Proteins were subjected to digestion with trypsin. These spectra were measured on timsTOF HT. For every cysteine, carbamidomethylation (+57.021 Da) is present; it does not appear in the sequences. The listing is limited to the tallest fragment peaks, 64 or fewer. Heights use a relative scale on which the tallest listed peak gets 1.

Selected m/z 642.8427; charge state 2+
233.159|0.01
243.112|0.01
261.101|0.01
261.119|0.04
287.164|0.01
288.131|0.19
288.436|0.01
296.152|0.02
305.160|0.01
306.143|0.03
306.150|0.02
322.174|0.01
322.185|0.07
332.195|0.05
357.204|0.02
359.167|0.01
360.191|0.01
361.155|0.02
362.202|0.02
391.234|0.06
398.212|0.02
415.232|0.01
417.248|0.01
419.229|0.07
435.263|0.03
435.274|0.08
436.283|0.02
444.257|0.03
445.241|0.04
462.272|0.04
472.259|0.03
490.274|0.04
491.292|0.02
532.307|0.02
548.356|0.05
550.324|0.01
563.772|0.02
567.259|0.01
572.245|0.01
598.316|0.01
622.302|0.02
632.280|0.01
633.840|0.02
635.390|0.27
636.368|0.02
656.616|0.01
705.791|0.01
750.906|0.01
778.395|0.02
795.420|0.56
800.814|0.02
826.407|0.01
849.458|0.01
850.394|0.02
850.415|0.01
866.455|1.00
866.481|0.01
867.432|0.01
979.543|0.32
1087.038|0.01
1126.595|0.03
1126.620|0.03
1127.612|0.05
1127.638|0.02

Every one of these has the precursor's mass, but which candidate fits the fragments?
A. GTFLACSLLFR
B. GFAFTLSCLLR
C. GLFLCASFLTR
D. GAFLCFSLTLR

Final answer: A, GTFLACSLLFR. In terms of matched b and y ions, the counts are 13 for A, 0 for B, 0 for C and 0 for D.

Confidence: 99%
Interpreted peaks: y2+ (322.185), y3+ (435.274), y4+ (548.356), y5+ (635.390), y6+ (795.420), y6++ (398.212), y7+ (866.455), y8+ (979.543), y9+ (1126.620), b3+ (306.143), b4+ (419.229), b5+ (490.274), b8+ (850.415), y2-NH3+ (305.160), y6-NH3+ (778.395), b3-H2O+ (288.131), b5-H2O+ (472.259), b6-H2O+ (632.280), a4+ (391.234), a5+ (462.272), p-H2O++ (633.840), CSL internal (361.155)